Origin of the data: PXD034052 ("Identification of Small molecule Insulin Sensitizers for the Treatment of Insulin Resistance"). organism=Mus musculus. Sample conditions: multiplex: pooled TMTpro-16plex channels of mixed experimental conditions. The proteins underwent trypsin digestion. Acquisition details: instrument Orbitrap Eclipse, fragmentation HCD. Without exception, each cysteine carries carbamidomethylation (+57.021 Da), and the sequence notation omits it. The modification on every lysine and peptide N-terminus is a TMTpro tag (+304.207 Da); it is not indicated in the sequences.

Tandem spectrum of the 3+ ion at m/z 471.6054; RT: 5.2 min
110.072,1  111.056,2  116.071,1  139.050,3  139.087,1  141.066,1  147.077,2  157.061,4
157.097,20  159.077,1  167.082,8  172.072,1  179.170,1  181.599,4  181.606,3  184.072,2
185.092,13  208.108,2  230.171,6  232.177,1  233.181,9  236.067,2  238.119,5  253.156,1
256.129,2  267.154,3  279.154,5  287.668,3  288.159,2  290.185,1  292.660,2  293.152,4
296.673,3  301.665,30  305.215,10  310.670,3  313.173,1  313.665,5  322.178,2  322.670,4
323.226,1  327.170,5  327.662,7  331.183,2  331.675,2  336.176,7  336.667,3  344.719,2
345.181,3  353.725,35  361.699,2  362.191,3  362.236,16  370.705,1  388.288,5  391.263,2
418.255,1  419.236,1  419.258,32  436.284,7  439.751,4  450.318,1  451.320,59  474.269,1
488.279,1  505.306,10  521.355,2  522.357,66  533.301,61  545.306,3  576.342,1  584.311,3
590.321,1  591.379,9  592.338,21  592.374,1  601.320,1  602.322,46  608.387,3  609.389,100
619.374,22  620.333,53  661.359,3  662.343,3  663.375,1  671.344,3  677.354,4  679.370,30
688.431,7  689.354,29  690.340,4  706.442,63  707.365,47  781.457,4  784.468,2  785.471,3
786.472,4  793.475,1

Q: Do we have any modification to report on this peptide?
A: The answer is no.

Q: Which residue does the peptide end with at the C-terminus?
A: It is lysine (K).

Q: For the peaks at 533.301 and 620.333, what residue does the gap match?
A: The gap comes to 87.032. The residue that fits is serine (S), residue mass 87.032.

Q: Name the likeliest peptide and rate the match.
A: GGNSSPSAK (99%)

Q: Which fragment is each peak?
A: 451.320: y1 | 522.357: y2 | 609.389: y3 | 706.442: y4 | 353.725: y4^2+ | 793.475: y5 | 362.236: b1 | 419.258: b2 | 533.301: b3 | 620.333: b4 | 707.365: b5 | 591.379: y3-H2O | 688.431: y4-H2O | 344.719: y4-H2O^2+ | 602.322: b4-H2O | 689.354: b5-H2O | 690.340: b5-NH3 | 391.263: a2 | 505.306: a3 | 592.338: a4 | 679.370: a5 | 141.066: int SA-H2O | 157.097: int SP-CO | 159.077: int SA | 167.082: int SP-H2O | 172.072: int GN | 185.092: int SP | 238.119: int PSA-H2O | 256.129: int PSA | 305.215: cleaved tag

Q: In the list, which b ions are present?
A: b1, b2, b3, b4 and b5.

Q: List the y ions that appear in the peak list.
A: y1, y2, y3, y4 and y5.

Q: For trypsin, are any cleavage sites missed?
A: No, none.

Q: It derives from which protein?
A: Large ribosomal subunit protein P2 (Rplp2, P99027), residues 13 to 21; it is shared, with other genes numbering 1.